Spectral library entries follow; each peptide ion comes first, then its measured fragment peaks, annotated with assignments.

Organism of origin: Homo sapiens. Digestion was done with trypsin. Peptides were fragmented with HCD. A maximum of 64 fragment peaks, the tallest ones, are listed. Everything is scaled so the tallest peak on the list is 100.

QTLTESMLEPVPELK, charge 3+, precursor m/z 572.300
120.081 2
129.102 7 y1-H2O
136.076 4
147.113 4 y1
159.091 6
169.120 2
169.133 20 int(PV-CO)
175.119 2
184.107 1
187.143 2 int(TL-CO)
191.084 2
197.128 14 int(PV)
199.107 6 int(EP-CO)
212.102 4 b2-H2O
213.086 2 b2-NH3
215.138 8 int(TL)
217.136 2 int(ML-CO)
223.106 2
227.102 30 int(EP)
230.113 3 b2
242.185 5 y2-H2O
243.133 11 int(LE)
245.131 2 int(ML)
260.196 34 y2
280.165 2
298.175 2
300.118 2
325.185 2 b3-H2O
326.170 2 b3-NH3
330.113 1
340.185 21 int(LEP)
341.709 7 y6++
358.195 2
371.228 2 y3-H2O
409.207 7
423.223 6 int(EPVP)
427.220 6 b4-NH3
431.159 2
468.282 5 y4-H2O
486.291 100 y4
508.311 1
516.294 15
524.336 3
525.247 2
536.306 2 int(PVPEL)
538.250 1
555.277 3 b5-H2O
585.358 6 y5
607.271 2
609.266 1
624.296 10
642.310 13 b6-H2O
643.303 6
645.294 2
660.323 4 b6
682.411 52 y6
738.320 2
755.337 8
773.350 9 b7-H2O
791.356 2 b7
792.352 2
793.443 9 y7-H2O
800.435 5
1256.786 1
Posterior probability: 0.99

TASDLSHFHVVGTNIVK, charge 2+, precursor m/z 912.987
129.103 24 y1-H2O
130.087 15 y1-NH3
145.098 10 a2
147.113 30 y1
173.093 17 b2
175.120 14
246.182 45 y2
359.265 9 y3
375.151 22 b4
386.204 17 int(GTNI)
388.219 9
473.310 18 y4
498.733 8 b9++
548.265 21 b10++
597.799 22 b11++
625.859 8 y11++
631.379 57 y6
667.829 17 b13-H2O++
669.372 17 y12++
684.332 17 a7
694.317 26 b7-H2O
712.332 33 b7
713.351 15
720.365 15
724.851 40 b14-H2O++
725.927 29
726.415 21
730.448 60 y7
733.854 100 b14++
750.368 8
752.386 27
776.401 21
781.893 8 b15-NH3++
790.397 74 b15++
826.948 17 y15++
827.451 21 y15++ M+1
829.518 27 y8
831.408 22 a8
839.929 24 b16++
840.269 7
841.397 8 b8-H2O
849.284 9
859.395 43 b8
903.985 27 prec-H2O++
904.475 34 prec-NH3++
966.575 68 y9
996.458 49 b9
1067.531 17 a10
1071.613 36
1091.529 19
1095.524 49 b10
1096.541 22
1113.643 47 y10
1194.595 50 b11
1234.607 8
1235.621 16
1250.708 25 y11
1251.685 9
1334.652 8 b13-H2O
1337.742 25 y12
1466.703 18 b14
1579.802 8 b15
1679.874 7
1689.742 7
Posterior probability: 0.99

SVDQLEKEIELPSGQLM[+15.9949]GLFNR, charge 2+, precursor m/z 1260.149
175.119 11 y1
187.108 9 b2
244.094 17 int(DQ)
294.182 7
319.162 6
357.176 6 int(DQL)
387.134 12
430.193 15 b4
436.231 10 y3
515.287 7 a5
525.272 10 b5-H2O
526.253 7 b5-NH3
543.279 14 b5
606.341 13 y5
613.361 14
654.315 8 b6-H2O
655.305 6
672.323 12 b6
689.367 7
742.399 10
751.402 8
777.322 7
800.414 7 b7
842.460 6
866.452 6 y7
909.452 9
911.448 12 b8-H2O
924.488 9 y16++
929.462 38 b8
980.479 6
1042.542 31 b9
1093.976 6
1101.072 7 y19-NH3++
1110.088 10
1135.591 6
1154.596 8
1167.599 6
1171.615 95
1219.639 12
1220.161 10
1220.578 8
1228.158 74
1235.625 100 y11
1238.600 8
1251.170 9
1251.647 23 prec-NH3++
1254.562 6
1262.106 15
1266.660 6 b11-H2O
1284.682 58 b11
1348.710 27 y12
1370.108 9
1413.754 24 y13-CH4SO
1436.122 7
1477.747 32 y13
1526.843 22 y14-CH4SO
1590.836 21 y14
1592.816 7
1631.731 9
1655.880 20 y15-CH4SO
1719.873 22 y15
1783.972 9 y16-CH4SO
1847.971 11 y16
1914.006 7
Posterior probability: 0.99